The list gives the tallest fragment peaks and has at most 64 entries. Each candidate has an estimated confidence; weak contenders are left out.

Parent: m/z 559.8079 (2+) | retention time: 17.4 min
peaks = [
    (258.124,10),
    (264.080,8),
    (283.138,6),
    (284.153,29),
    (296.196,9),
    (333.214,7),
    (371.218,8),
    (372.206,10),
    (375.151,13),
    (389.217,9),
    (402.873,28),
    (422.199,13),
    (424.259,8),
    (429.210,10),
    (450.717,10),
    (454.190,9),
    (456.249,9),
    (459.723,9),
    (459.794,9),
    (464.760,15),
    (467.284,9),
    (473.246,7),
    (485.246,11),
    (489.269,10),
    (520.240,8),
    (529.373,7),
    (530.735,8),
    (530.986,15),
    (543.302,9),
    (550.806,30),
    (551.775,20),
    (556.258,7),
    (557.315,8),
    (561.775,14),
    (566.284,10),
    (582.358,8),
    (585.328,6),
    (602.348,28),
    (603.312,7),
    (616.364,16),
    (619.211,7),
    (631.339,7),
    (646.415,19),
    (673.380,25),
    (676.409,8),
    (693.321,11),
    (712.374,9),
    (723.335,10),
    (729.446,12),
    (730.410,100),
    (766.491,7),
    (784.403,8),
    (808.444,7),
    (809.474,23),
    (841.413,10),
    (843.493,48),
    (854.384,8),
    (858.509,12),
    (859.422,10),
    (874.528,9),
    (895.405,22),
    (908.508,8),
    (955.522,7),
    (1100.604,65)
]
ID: QFLGAINDIK
Confidence: 90%
PTMs: none
Calculated mass: 1117.6132 Da
Mass error: -10.6 ppm
Backbone bonds with an ion: 6 of 9
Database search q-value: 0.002
Protein match: 5'-deoxynucleotidase YGK1 (YGK1, P53144)
Position in protein: 182-191
Protein's organism: Saccharomyces cerevisiae
Precursor neutral mass: 1117.601 Da
Marked peaks: b2-H2O 258.124, b3 389.217, b4-NH3 429.210, y4 489.269, prec-H2O^2 550.806, y5-NH3 585.328, y5 602.348, y6 673.380, y7 730.410, b8-H2O 841.413, y8 843.493, b8 859.422

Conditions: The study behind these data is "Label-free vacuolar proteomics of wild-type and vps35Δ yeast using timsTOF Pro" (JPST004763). Sample species: Saccharomyces cerevisiae. Conditions of this sample: strain: BY4741; material: isolated vacuoles; genotype: vps35 deletion; time: stationary phase. enzyme=trypsin. Instrument: timsTOF Pro.